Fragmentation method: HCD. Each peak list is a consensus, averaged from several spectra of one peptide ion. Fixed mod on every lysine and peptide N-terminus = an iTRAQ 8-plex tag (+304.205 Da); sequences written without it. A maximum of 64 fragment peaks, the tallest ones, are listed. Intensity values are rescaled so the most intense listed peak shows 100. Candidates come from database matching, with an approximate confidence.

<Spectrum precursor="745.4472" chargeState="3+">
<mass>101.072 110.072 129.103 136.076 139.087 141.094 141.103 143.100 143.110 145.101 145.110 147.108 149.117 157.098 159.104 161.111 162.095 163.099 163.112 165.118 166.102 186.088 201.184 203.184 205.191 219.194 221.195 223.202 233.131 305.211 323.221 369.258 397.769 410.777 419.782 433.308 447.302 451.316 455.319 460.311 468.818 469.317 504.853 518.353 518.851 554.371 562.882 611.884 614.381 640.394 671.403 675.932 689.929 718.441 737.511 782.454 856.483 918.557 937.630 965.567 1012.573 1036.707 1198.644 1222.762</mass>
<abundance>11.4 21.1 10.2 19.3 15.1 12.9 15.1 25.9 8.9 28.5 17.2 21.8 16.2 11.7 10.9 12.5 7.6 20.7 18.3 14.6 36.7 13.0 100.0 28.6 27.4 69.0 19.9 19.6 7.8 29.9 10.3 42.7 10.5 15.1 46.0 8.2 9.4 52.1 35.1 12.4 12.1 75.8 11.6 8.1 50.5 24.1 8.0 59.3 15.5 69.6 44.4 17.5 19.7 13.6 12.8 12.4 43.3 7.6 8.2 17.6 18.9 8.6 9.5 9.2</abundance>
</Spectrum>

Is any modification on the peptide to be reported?
Negative.

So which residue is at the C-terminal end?
Residue: lysine (K).

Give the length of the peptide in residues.
Peptide length = 13 residues.

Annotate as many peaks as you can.
451.316 -> y1, 614.381 -> y2, 671.403 -> y3, 856.483 -> y5, 1012.573 -> y7, 1198.644 -> y9, 737.511 -> b1, 369.258 -> b1 2+, 419.782 -> b2 2+, 937.630 -> b3, 469.317 -> b3 2+, 518.851 -> b4 2+, 554.371 -> b5 2+, 1222.762 -> b6, 611.884 -> b6 2+, 640.394 -> b7 2+, 689.929 -> b8 2+, 718.441 -> b9 2+, 433.308 -> y1-H2O, 410.777 -> b2-H2O 2+, 460.311 -> b3-H2O 2+, 129.103 -> int GV-CO, 157.098 -> int GV, 186.088 -> int GQ, 101.072 -> imm(Q), 136.076 -> imm(Y), 305.211 -> tag ion

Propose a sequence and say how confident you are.
1. KTVVADGVGQGYK, 99%

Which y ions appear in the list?
y1, y2, y3, y5, y7 and y9.

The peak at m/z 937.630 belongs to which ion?
The signal at m/z 937.630 is annotated b3: the first 3 residues (KTV), charge 1+.

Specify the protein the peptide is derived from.
UPF0325 protein YaeH (yaeH, P62768), residues 55 to 67.

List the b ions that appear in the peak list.
b1, b2, b3, b4, b5, b6, b7, b8 and b9.